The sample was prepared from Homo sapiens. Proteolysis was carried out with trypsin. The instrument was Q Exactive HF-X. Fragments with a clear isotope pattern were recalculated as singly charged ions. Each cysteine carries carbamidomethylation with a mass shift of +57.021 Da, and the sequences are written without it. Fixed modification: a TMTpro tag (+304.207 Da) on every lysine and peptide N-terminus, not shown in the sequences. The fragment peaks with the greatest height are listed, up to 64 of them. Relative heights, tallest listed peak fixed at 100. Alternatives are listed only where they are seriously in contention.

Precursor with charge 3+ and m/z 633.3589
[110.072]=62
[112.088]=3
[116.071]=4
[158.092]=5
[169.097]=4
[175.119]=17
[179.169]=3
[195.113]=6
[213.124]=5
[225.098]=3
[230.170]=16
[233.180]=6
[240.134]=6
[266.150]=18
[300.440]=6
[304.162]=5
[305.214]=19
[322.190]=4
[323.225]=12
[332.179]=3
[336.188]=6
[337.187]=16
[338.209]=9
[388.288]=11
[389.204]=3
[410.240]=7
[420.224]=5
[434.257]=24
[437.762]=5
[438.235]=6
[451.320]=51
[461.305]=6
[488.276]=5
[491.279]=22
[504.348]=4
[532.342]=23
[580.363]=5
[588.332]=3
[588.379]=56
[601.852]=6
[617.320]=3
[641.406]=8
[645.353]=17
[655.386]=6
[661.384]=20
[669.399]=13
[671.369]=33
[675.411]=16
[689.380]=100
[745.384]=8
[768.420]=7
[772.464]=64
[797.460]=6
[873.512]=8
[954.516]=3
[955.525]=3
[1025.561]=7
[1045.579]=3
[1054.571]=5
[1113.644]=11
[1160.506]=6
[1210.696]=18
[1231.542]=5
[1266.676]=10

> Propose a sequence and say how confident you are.
EGPTPPAATPSHK - 0.99

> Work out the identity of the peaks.
immonium H at 110.072, internal PA at 169.097, internal PP at 195.113, internal SH at 225.098, internal PAA at 240.134, internal PPA at 266.150, whole tag at 305.214, internal PPAA at 337.187, y3++ at 338.209, b1+ at 434.257, internal PPAAT at 438.235, y1+ at 451.320, b2+ at 491.279, b3+ at 588.332, y2+ at 588.379, a4+ at 661.384, b4-H2O+ at 671.369, y3+ at 675.411, b4+ at 689.380, b5-H2O+ at 768.420, y4+ at 772.464, y5+ at 873.512, b7+ at 954.516, b7+ isotope at 955.525, b8+ at 1025.561

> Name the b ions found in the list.
b1, b2, b3, b4, b7 and b8.

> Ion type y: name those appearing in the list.
y1, y2, y3, y4 and y5.

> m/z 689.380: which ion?
Ion: b4+. m/z: 689.380. Corresponds to the first 4 residues (EGPT), charge 1+.